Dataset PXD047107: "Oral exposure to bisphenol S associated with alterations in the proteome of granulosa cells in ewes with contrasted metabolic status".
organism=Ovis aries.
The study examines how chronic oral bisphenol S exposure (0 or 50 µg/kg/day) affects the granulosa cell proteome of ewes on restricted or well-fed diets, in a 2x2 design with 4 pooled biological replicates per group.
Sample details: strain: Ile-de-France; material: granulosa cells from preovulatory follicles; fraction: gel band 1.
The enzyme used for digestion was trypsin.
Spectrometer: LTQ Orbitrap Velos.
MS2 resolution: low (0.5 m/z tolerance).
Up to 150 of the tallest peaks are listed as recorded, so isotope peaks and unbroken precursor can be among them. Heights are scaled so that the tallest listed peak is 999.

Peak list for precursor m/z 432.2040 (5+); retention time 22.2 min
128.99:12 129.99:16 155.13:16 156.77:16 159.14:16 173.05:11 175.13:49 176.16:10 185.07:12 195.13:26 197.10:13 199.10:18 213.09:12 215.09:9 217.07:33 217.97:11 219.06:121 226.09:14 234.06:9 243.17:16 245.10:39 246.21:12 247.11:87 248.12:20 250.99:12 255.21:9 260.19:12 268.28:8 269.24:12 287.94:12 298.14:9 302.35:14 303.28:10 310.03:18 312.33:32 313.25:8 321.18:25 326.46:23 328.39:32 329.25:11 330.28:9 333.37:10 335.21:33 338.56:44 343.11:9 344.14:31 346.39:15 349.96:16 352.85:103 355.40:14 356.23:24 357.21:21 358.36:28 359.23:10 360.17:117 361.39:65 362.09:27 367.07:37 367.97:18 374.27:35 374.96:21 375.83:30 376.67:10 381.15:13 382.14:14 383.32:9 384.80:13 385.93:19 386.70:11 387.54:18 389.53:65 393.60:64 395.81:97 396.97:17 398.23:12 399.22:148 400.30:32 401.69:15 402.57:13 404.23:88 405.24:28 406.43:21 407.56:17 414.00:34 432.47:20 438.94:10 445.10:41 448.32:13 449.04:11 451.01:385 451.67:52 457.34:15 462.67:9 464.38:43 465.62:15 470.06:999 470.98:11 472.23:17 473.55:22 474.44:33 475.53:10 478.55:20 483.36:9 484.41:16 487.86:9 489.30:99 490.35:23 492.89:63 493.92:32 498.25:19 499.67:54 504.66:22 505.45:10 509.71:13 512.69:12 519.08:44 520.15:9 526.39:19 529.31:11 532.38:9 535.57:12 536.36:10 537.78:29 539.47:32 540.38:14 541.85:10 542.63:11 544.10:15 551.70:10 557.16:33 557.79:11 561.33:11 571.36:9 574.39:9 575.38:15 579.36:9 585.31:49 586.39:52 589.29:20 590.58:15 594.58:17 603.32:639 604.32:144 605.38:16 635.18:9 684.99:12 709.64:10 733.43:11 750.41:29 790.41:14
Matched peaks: 175.13 y(1) | 219.06 a(2) | 247.11 b(2) | 360.17 b(3) | 399.22 y(3) | 400.30 y(3) 13C | 404.23 b(7)^2+ | 451.01 y(13)^3+ | 470.06 y(14)^3+ | 489.30 b(4) | 490.35 b(4) 13C | 603.32 b(5) | 604.32 b(5) 13C | 750.41 b(6)
Possible peptides:
1. M[Oxidation]VLENFGGDGHARGDSVSHR (99%)
Mods: oxidation on M1
Share of listed intensity explained: 51%
Bond coverage: 8 of 19
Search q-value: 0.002
Measured neutral mass: 2155.984 Da
Order not fixed by the main ion series: M1-V2, G8-V17, S18-H19